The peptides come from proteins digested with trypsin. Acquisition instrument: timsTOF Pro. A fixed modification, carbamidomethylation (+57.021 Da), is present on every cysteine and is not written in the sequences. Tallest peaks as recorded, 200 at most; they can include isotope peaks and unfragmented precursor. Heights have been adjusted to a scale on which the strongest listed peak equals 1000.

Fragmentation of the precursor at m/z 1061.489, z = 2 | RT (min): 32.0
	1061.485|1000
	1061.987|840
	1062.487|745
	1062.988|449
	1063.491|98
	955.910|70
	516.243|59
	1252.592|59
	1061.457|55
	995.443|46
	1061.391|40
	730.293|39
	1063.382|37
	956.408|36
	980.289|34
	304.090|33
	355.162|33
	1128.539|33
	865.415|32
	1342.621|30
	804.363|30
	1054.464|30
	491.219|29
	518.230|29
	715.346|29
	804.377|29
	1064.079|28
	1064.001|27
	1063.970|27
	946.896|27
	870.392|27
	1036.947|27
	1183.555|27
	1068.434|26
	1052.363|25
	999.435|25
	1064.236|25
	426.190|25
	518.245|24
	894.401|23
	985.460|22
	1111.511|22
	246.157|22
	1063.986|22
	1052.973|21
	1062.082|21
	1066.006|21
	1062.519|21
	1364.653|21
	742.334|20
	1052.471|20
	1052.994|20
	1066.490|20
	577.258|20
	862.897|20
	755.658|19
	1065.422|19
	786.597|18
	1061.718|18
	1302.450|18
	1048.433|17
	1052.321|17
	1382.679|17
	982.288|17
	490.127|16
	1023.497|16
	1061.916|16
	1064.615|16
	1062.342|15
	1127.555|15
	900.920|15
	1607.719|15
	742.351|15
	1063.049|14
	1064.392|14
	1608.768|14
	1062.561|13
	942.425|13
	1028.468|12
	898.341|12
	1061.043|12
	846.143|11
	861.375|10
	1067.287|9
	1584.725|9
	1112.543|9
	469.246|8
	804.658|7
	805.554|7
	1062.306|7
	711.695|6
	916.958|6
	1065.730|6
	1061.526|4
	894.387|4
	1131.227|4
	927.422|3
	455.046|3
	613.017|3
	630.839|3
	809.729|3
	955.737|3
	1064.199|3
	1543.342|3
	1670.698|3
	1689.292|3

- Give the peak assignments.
  y2: 246.157
y7: 894.401
y8: 995.443
y11: 1252.592
y15++: 861.375
b5: 516.243
b7: 742.351
b8: 870.392
b10: 1028.468
b11: 1127.555
b13: 1342.621
b15: 1584.725
y17-NH3++: 946.896
p-H2O++: 1052.471
p-NH3++: 1052.994
p++: 1061.485
internal-PEQ: 355.162
p-H2O++ isotope: 1052.973

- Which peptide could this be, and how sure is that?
  LVGMDPEQASVTNQNEYAR (high, 99%)

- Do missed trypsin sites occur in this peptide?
  No site was missed.

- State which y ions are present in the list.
  y2, y7, y8, y11 and y15.

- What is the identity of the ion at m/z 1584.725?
  m/z 1584.725 is b15: the first 15 residues (LVGMDPEQASVTNQN), charge 1+.

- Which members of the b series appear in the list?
  b5, b7, b8, b10, b11, b13 and b15.